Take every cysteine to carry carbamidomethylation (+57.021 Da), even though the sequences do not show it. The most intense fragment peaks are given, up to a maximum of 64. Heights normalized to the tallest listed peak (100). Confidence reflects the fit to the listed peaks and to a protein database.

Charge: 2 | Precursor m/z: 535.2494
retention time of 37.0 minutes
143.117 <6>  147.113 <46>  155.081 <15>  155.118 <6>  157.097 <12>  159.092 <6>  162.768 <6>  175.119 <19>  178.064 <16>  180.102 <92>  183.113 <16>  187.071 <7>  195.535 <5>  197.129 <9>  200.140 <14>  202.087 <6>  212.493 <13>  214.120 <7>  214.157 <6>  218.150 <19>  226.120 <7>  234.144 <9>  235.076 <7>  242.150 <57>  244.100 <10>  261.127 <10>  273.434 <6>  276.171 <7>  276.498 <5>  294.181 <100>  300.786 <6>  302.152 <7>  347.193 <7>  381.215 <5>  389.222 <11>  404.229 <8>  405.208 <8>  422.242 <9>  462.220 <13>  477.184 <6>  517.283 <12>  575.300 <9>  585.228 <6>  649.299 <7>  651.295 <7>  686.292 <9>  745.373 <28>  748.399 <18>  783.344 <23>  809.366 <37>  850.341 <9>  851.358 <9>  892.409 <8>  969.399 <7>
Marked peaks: 147.113 is y1, 197.129 is b2-CH4SO, 200.140 is y2-H2O, 218.150 is y2, 261.127 is b2, 347.193 is y3, 462.220 is y4, 477.184 is b4-H2O, 575.300 is y5, 745.373 is y7-CH4SO, 809.366 is y7, 892.409 is y8-CH4SO
Matches: {"IM[Oxidation]SM[Oxidation]IDEAK": "near certain, 99%"}
Chemical formula: C43H76N10O17S2; Calculated mass: 1068.4831 Da; Mass error: +1.0 ppm; Matched intensity: 25%; Backbone bonds with an ion: 6 of 8; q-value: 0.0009; Protein's organism: Rattus norvegicus; Measured neutral mass: 1068.484 Da; Order not fixed by the main ion series: I1-M2, S3-M4

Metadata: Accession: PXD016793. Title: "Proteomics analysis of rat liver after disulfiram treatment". Sample source (organism): Rattus norvegicus. The sample: strain: Sprague-Dawley; material: liver; treatment: none (standard diet alone); dose: 0 mg/kg body weight; medium: standard diet; time: 12 weeks. Proteins were proteolysed with trypsin. Fragmentation: HCD; instrument: Q Exactive.